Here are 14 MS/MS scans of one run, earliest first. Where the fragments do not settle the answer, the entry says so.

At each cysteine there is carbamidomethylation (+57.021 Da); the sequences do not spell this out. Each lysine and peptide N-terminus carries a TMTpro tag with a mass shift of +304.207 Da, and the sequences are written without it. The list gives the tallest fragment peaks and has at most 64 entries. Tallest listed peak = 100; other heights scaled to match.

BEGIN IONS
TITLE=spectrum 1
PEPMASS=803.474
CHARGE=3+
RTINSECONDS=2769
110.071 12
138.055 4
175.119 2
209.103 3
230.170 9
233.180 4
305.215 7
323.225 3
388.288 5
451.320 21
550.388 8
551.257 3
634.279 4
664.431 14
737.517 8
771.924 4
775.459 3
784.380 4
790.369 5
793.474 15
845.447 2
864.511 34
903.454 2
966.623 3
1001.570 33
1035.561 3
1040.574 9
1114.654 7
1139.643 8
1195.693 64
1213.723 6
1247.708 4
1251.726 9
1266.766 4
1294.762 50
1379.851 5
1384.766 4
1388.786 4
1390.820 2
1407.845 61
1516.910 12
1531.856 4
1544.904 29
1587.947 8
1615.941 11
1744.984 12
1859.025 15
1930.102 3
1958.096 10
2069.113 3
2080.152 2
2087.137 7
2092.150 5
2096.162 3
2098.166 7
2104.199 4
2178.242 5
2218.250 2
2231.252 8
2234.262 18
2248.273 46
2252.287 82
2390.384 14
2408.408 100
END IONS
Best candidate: KTQNDVLHAENVK, probability 99%
Cleavages seen: 10 of 12
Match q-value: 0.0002
From protein: Radixin (Rdx, Q5PQK5)
Neutral mass: 2407.400 Da
What each peak is:
p 2408.41
b5 1195.69
b7 1407.85
b6 1294.76
y5 864.51
y6 1001.57
b8 1544.90
y1 451.32
y4 793.47
b11 1859.03
y3 664.43
imm. H 110.07
a8 1516.91
b10 1744.98
b9 1615.94
b12 1958.10
b1 737.52
y2 550.39
a9 1587.95
cleaved tag 305.22
y7 1114.65
y8 1213.72
a7 1379.85
a6 1266.77
int HA 209.10
y4-18 775.46
b3 966.62
a12 1930.10
b7-17 1390.82

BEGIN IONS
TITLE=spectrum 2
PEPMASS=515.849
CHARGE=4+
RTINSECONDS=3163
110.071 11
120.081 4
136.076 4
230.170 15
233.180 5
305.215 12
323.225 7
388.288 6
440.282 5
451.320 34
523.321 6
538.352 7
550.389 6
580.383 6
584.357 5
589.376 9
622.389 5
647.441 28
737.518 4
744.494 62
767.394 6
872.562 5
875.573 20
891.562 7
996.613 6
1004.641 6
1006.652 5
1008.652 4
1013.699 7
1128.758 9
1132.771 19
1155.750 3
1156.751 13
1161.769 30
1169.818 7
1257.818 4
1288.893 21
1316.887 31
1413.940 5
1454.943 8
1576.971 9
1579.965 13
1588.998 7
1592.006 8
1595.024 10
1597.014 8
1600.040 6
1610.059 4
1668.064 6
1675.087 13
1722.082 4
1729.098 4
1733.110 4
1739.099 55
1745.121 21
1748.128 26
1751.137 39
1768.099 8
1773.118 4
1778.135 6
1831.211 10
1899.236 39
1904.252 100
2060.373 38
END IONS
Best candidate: KKFPPVK, probability 99%
Cleavages seen: 6 of 6
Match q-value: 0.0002
From protein: Protein MON2 homolog (Mon2, D3ZCG3)
Neutral mass: 2059.367 Da
What each peak is:
y4 744.49
p 2060.37
y1 451.32
b3 1316.89
y3 647.44
a3 1288.89
cleaved tag 305.22
y5 891.56
b2 1169.82
y2 550.39
b4 1413.94
b6 1610.06
b1 737.52
imm. F 120.08

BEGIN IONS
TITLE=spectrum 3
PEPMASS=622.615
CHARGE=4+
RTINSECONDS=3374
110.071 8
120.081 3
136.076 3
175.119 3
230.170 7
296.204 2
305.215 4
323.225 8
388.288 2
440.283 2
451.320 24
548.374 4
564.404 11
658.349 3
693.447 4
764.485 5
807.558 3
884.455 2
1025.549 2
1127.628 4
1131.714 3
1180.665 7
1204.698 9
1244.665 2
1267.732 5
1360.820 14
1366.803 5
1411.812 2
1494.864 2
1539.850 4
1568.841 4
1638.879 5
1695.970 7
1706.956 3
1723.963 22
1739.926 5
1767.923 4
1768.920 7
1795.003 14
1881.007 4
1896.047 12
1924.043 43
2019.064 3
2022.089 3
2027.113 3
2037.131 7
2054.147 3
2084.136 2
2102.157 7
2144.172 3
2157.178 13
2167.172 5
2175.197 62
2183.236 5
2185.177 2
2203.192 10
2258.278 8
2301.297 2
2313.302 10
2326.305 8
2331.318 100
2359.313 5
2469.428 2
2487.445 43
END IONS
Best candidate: AKSPRPDSFEAEIK, probability 90%
Cleavages seen: 5 of 13
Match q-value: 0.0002
Neutral mass: 2486.431 Da
What each peak is:
b12 1924.04
p 2487.45
y1 451.32
b10 1723.96
b7 1360.82
b11 1795.00
a12 1896.05
y2 564.40
b13 2037.13
a10 1695.97
y4 764.49
y3 693.45
y7 1127.63
cleaved tag 305.22
b5-17 1131.71
imm. F 120.08

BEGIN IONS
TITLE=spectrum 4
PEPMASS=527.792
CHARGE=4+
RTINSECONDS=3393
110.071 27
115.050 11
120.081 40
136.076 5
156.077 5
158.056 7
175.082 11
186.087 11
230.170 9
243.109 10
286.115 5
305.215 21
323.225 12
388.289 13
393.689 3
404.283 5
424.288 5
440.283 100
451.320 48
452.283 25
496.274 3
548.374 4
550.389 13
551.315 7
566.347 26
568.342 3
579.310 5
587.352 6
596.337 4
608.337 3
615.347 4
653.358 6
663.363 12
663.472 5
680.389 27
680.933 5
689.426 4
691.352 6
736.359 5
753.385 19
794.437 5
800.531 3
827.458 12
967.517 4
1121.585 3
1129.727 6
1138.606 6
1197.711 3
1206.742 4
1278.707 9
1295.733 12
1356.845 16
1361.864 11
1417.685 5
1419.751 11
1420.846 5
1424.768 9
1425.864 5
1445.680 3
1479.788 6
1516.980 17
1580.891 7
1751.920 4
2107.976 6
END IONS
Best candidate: FLGGDM(+15.99)EHTHLVK, probability 99%
Cleavages seen: 6 of 12
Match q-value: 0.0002
Neutral mass: 2107.139 Da
What each peak is:
y1 451.32
imm. F 120.08
imm. H 110.07
b1 452.28
cleaved tag 305.22
y2 550.39
y11-64 1479.79
y3 663.47
a10 1417.69
b5 794.44
a1 424.29
b10 1445.68
y4 800.53

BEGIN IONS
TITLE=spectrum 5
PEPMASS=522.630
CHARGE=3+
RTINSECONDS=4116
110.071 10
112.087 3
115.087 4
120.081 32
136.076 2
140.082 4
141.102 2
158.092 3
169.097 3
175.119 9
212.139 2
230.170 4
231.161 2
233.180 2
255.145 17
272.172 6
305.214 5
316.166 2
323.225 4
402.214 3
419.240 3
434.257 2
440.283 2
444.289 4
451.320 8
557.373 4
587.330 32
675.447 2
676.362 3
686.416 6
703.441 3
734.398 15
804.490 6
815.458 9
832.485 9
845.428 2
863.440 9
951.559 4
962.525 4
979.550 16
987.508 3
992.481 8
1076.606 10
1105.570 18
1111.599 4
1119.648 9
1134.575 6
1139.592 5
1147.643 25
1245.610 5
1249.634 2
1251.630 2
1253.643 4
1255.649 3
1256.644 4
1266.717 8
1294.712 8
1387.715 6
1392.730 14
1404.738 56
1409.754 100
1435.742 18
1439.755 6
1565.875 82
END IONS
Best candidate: RLEEFPAFPR, probability 99%
Cleavages seen: 9 of 9
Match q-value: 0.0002
From protein: Sorting nexin-15 (Snx15, Q4V896)
Neutral mass: 1564.868 Da
What each peak is:
p 1565.88
y5 587.33
imm. F 120.08
b7 1147.64
y9 1105.57
y2-17 255.15
b5 979.55
y6 734.40
b6 1076.61
b4 832.49
b4-17 815.46
y7 863.44
a7 1119.65
y1 175.12
b8 1294.71
y8 992.48
a8 1266.72
a4 804.49
b3-17 686.42
y2 272.17
cleaved tag 305.21
b5-17 962.53
a5 951.56
b2-17 557.37
b3 703.44
y1-17 158.09
imm. R-17 112.09
y3 419.24
y3-17 402.21
int FPA 316.17
a3 675.45
b1^2 231.16
y7-18 845.43

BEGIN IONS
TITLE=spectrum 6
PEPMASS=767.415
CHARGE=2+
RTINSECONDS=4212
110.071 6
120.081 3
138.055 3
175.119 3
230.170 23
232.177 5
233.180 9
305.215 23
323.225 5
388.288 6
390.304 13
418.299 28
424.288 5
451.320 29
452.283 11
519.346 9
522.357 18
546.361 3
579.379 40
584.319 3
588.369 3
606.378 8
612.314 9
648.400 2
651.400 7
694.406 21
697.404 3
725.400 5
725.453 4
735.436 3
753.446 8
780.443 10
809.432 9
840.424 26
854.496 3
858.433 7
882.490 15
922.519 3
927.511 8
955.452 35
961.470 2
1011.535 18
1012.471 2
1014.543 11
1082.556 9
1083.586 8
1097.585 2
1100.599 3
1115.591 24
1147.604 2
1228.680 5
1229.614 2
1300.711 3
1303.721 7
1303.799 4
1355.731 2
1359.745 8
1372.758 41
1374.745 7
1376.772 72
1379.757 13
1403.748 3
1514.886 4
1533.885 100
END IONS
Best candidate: FDAAMNEK, probability 75%
Neutral mass: 1532.815 Da
What each peak is:
y1 451.32
b5 840.42
cleaved tag 305.22
y3 694.41
b1 452.28
y7 1082.56
a1 424.29
imm. F 120.08
Apparently also in the isolation window: ITSFEEAK/2 at m/z 766.94, with b2 519.35, y2 522.36, b3 606.38, y3 651.40, b4 753.45, y4 780.44, b5 882.49, y5 927.51, b6 1011.54, y6 1014.54, y7 1115.59

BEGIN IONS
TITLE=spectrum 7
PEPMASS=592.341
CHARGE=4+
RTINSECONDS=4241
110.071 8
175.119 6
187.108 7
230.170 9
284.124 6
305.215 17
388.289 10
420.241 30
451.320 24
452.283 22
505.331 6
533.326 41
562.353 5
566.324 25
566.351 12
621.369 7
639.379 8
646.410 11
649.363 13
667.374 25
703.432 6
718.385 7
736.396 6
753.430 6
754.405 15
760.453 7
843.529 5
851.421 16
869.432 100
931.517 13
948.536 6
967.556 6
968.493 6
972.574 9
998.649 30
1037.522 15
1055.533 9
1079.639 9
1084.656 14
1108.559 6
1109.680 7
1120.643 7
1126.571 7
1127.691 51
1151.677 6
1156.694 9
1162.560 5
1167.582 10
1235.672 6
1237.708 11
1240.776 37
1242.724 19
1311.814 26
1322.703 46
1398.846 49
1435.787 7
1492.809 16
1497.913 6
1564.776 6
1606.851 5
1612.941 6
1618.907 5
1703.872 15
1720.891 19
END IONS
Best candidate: FNTSDVSAIEKDK, probability 99%
Cleavages seen: 12 of 12
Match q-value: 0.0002
From protein: Hexokinase-1 (Hk1, P05708)
Neutral mass: 2365.335 Da
What each peak is:
b5 869.43
y4 1127.69
y7 1398.85
y5 1240.78
y3 998.65
y6 1311.81
b2 566.32
b3 667.37
y1 451.32
b1 452.28
cleaved tag 305.22
b5-18 851.42
b4 754.41
b7-18 1037.52
b3-18 649.36
y2 566.35
b7 1055.53
a3 639.38
y4-18 1109.68
int VS 187.11
b8 1126.57
y9 1612.94
b6 968.49
b8-18 1108.56
y8 1497.91
b4-18 736.40
int EK 562.35

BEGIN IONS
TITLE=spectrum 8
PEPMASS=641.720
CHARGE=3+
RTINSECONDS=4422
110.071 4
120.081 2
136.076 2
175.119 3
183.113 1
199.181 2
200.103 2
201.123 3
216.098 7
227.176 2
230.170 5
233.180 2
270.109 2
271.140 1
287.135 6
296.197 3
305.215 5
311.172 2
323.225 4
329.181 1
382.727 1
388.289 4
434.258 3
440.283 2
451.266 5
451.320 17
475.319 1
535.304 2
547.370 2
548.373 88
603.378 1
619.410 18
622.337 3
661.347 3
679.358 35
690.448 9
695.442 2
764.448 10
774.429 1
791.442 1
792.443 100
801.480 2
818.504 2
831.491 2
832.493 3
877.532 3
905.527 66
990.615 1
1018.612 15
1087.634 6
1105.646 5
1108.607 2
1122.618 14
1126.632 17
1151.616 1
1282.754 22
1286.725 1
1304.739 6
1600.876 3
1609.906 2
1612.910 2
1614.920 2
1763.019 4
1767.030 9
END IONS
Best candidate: ETSGIILSQAAPK, probability 99%
Cleavages seen: 12 of 12
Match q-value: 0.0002
Neutral mass: 1922.138 Da
What each peak is:
b5 792.44
y2 548.37
b6 905.53
b4 679.36
y3 619.41
y1 451.32
b7 1018.61
a5 764.45
y4 690.45
int SQ 216.10
b10 1304.74
int SQA 287.14
b8-18 1087.63
b8 1105.65
cleaved tag 305.22
b1 434.26
b4-18 661.35
b3 622.34
int LS 201.12
a6 877.53
b2 535.30
int II 227.18
int QA 200.10
y5 818.50
int II-28 199.18
y5-17 801.48
int LSQ-18 311.17
b10-18 1286.73
a7 990.62
int LSQ 329.18
int QAA 271.14
b5-18 774.43
int LS-18 183.11

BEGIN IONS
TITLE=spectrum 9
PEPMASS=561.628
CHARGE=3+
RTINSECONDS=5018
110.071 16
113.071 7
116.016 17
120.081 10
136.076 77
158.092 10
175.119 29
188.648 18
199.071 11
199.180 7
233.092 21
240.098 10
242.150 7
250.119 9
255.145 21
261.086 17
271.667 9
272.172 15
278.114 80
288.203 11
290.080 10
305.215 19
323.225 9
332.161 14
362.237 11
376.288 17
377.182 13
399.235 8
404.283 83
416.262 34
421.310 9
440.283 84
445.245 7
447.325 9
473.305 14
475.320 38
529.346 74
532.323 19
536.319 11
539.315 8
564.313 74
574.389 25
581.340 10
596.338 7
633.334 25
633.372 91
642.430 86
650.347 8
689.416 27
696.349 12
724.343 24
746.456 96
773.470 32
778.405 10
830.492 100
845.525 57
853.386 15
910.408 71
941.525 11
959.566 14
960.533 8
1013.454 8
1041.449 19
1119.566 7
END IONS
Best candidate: VCCEGMLIQLR, probability 99%
Cleavages seen: 10 of 10
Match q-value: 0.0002
From protein: PAT complex subunit CCDC47 (Ccdc47, Q5U2X6)
Neutral mass: 1681.862 Da
What each peak is:
y7 830.49
y5 642.43
b1 404.28
y4 529.35
b2 564.31
b5 910.41
y3 416.26
y6 773.47
y1 175.12
b3 724.34
cleaved tag 305.22
b6 1041.45
a1 376.29
b4 853.39
a3 696.35
y2 288.20
a2 536.32
y8-18 941.53
y1-17 158.09
int CE 290.08
y3-17 399.24
a6 1013.45
int IQ 242.15
y9 1119.57

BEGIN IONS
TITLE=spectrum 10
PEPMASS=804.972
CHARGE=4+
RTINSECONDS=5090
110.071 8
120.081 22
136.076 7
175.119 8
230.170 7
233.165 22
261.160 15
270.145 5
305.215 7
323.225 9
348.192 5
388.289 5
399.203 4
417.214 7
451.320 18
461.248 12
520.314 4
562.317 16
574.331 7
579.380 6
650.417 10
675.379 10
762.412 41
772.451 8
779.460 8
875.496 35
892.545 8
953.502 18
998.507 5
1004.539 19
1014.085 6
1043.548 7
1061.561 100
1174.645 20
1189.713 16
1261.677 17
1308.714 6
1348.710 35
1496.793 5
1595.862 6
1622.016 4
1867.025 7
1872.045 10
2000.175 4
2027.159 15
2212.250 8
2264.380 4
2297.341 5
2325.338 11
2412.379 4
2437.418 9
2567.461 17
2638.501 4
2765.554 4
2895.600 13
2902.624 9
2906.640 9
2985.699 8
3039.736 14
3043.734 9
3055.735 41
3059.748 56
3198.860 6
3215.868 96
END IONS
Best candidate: YDRVDIIETSVKPSILEAQK, probability 99%
Cleavages seen: 11 of 19
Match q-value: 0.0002
From protein: Elongator complex protein 1 (Elp1, Q8VHU4)
Neutral mass: 3215.859 Da
What each peak is:
y1 451.32
b5 953.50
b17 2567.46
y8 1189.71
b15 2325.34
y3 650.42
b14 2212.25
y5 892.55
y4 779.46
imm. Y 136.08
cleaved tag 305.22
b11 1595.86
b8 1308.71
y2 579.38
a15 2297.34
b10 1496.79
b18 2638.50
y15 2264.38
y9 1622.02

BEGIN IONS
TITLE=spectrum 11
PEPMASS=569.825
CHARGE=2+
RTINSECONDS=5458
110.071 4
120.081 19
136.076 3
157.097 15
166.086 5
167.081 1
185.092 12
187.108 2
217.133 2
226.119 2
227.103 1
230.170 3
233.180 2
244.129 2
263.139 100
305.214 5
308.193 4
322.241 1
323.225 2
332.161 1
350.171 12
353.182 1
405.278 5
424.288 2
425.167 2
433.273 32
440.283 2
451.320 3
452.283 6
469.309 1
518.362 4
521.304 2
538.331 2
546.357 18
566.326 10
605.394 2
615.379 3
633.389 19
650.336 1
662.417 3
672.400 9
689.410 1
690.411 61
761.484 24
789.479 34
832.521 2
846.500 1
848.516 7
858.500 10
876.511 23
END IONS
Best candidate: QLSGVSPF, probability 99%
Cleavages seen: 7 of 7
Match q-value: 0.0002
From protein: Mitochondrial uncoupling protein 4 (Slc25a27, A6JJ30)
Neutral mass: 1137.635 Da
What each peak is:
y2 263.14
b4 690.41
b5 789.48
b1 433.27
a5 761.48
b6 876.51
imm. F 120.08
b3 633.39
b2 546.36
int GV 157.10
int SP 185.09
y3 350.17
b6-18 858.50
b4-18 672.40
a6 848.52
y1 166.09
cleaved tag 305.21
a1 405.28
a2 518.36
b3-18 615.38
a4 662.42
a3 605.39
int SGV 244.13
int SGV-18 226.12
int VS 187.11
int SP-18 167.08
y3-18 332.16

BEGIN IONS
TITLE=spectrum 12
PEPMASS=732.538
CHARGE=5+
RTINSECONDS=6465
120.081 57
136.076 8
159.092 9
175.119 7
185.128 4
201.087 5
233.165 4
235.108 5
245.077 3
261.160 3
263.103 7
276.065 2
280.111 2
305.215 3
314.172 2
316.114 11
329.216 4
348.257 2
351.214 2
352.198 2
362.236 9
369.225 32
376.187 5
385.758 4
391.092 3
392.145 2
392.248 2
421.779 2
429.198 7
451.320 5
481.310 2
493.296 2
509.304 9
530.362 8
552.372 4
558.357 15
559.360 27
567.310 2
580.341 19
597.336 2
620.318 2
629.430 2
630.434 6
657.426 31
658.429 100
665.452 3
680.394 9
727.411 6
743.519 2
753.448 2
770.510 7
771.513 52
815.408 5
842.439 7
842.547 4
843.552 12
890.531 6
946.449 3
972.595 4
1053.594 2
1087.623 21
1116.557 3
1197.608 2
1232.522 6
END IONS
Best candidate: GFAFDCDDVNFTTDNLCFVGLMSMIDPPR, probability 90%
Cleavages seen: 12 of 28
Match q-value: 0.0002
From protein: Sodium/potassium-transporting ATPase subunit alpha-3 (Atp1a3, P06687)
Neutral mass: 3657.654 Da
What each peak is:
imm. F 120.08
y3 369.23
b3 580.34
b1 362.24
b2 509.30
b5 842.44
y1 175.12
b4 727.41
b8 1232.52
y7 815.41
y10 1116.56
int DCD 391.09
y8 946.45
cleaved tag 305.22
y3-17 352.20
a2 481.31
y11-18 1197.61
y3-18 351.21
y5 597.34

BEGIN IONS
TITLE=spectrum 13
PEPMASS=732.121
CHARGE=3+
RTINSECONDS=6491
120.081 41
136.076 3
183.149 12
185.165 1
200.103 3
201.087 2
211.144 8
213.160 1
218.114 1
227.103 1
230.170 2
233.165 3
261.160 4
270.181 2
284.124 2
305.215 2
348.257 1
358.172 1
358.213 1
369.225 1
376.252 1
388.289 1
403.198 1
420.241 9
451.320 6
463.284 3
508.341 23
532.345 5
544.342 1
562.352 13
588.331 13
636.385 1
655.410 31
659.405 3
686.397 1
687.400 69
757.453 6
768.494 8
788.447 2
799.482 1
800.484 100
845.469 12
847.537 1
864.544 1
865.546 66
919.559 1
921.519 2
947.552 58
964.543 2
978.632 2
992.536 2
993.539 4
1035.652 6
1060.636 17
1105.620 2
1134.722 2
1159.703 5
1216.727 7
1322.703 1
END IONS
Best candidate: DPAVLFLVGLPLFGK, probability 99%
Cleavages seen: 13 of 14
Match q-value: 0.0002
From protein: Mast/stem cell growth factor receptor (Kit, Q63116)
Neutral mass: 2193.341 Da
What each peak is:
b5 800.48
b4 687.40
y5 865.55
b6 947.55
imm. F 120.08
y3 655.41
y2 508.34
b7 1060.64
b3 588.33
int LP-28 183.15
b1 420.24
int LP 211.14
y4 768.49
b9 1216.73
y7 1035.65
y1 451.32
b8 1159.70
int LF 261.16
a4 659.41
int LF-28 233.17
int LVG 270.18
cleaved tag 305.22
y6 978.63
y8 1134.72
int VL-28 185.17
int VL 213.16
int PLF 358.21
a6 919.56

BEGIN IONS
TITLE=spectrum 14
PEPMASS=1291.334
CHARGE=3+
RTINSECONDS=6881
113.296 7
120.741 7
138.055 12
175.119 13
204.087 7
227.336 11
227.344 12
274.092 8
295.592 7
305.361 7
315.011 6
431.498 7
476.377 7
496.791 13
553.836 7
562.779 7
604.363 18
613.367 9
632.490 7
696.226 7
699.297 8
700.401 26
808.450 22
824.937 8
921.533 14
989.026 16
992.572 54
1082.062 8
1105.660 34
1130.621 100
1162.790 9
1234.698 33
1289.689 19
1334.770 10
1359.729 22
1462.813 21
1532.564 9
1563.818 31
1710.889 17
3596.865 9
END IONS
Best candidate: LADFGLAIEVEGEQQAWFGFAGTPGYLSPEVLR, probability 90%
Cleavages seen: 14 of 32
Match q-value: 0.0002
From protein: Calcium/calmodulin-dependent protein kinase type II subunit alpha (Camk2a, P11275)
Neutral mass: 3870.980 Da
What each peak is:
y10 1130.62
b7 992.57
b8 1105.66
b9 1234.70
y15 1563.82
y6 700.40
y13 1359.73
b5 808.45
b11 1462.81
b3 604.36
y16 1710.89
b6 921.53
y1 175.12
y5 613.37

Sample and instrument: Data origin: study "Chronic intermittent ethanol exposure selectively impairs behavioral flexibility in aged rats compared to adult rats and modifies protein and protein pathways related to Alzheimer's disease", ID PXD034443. This sample is of Rattus norvegicus origin. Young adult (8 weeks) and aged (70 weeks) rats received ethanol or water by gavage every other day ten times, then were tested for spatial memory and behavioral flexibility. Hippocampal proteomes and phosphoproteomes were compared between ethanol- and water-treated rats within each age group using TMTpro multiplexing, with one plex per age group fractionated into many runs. Experimental condition: material: hippocampus; time: young adult (8 weeks old at start); tmt mix: ethanol gavage and water gavage rats; fraction: 6. Digestion enzyme: trypsin. The mass spectrometer used for acquisition was Q Exactive HF.